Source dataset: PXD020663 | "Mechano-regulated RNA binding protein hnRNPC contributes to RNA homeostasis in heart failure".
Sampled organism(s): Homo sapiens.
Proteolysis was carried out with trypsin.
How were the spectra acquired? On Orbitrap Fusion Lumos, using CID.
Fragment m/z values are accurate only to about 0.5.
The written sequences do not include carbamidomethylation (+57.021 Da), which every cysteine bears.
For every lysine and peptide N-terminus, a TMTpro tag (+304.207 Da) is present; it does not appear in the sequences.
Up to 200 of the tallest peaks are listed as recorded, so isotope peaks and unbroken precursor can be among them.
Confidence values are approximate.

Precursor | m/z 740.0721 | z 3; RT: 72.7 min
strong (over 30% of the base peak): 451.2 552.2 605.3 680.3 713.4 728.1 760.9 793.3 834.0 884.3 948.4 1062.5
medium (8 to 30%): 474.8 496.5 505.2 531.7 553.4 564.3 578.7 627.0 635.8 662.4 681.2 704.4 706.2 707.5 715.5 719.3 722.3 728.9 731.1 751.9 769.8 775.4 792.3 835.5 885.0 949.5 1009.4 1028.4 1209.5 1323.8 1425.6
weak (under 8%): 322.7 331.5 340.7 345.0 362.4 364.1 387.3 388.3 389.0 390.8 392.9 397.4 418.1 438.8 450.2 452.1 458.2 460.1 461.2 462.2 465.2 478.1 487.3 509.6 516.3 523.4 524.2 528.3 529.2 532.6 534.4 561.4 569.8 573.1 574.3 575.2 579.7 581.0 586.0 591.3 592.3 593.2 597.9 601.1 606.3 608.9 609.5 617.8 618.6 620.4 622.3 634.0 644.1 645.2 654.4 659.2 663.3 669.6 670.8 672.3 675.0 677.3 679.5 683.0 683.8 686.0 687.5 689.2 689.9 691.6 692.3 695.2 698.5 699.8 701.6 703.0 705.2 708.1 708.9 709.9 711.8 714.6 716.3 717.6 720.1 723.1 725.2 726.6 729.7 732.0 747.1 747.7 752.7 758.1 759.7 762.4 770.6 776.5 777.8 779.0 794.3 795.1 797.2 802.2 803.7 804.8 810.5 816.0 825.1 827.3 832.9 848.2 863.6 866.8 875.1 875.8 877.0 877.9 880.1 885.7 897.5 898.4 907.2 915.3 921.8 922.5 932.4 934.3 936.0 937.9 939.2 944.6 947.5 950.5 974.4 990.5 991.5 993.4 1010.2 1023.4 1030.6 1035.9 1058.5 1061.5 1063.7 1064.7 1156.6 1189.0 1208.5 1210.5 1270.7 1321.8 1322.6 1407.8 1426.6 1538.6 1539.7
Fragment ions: 451.2 = y1, 452.1 = y1 isotope, 465.2 = b1, 474.8 = b5++, 505.2 = y6++, 531.7 = b6++, 552.2 = y2, 553.4 = y2 isotope, 578.7 = y7++, 605.3 = b7++, 627.0 = y8-H2O++, 635.8 = y8++, 680.3 = y3, 681.2 = y3 isotope, 704.4 = b9-H2O++, 706.2 = b3, 713.4 = b9++, 760.9 = b10-H2O++, 769.8 = b10++, 775.4 = y4-H2O, 793.3 = y4, 794.3 = y4 isotope, 834.0 = b11++, 835.5 = b4, 884.3 = b12++, 948.4 = b5, 949.5 = b5 isotope, 1009.4 = y6, 1010.2 = y6 isotope, 1062.5 = b6, 1156.6 = y7, 1209.5 = b7, 1210.5 = b7 isotope, 1425.6 = b9, 1426.6 = b9 isotope, 1538.6 = b10, 1539.7 = b10 isotope
Top candidate: CQLEINFN(+0.98)TLQTK (more likely than not)
Measured neutral mass: 2217.194 Da